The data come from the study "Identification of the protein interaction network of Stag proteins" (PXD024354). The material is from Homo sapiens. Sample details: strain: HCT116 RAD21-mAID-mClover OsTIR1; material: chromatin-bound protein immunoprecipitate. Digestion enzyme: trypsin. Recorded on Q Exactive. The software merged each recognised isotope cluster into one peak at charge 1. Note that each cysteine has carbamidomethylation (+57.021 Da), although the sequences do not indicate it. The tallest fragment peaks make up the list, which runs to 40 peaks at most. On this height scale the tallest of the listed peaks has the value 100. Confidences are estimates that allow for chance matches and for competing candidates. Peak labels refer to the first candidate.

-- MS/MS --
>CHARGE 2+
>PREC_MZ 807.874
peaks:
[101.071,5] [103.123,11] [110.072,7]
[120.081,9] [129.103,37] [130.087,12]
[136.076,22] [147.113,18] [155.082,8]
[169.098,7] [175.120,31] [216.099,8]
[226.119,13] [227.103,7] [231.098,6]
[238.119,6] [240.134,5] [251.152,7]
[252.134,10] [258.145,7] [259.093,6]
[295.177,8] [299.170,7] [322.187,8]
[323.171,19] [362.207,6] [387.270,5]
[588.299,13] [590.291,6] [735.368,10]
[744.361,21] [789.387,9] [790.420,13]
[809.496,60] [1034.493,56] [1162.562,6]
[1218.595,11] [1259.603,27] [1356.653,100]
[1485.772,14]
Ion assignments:
y1	175.12
y5	590.29
y9	1034.49
y11	1162.56
y12	1259.60
y13	1356.65
b2	259.09
a2	231.10
int. PGA	226.12
int. PPG	252.13
int. PPGA	323.17
imm. F	120.08
Match: EEPPGAPFAENTAER, probability 90%
Modified residues: none
Calculated mass: 1613.7322 Da
Explained intensity: 45%
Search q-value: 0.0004
Protein's organism: Homo sapiens
Precursor neutral mass: 1613.733 Da
Stretches of unproven order: G5-A6, P7-E10, N11-E14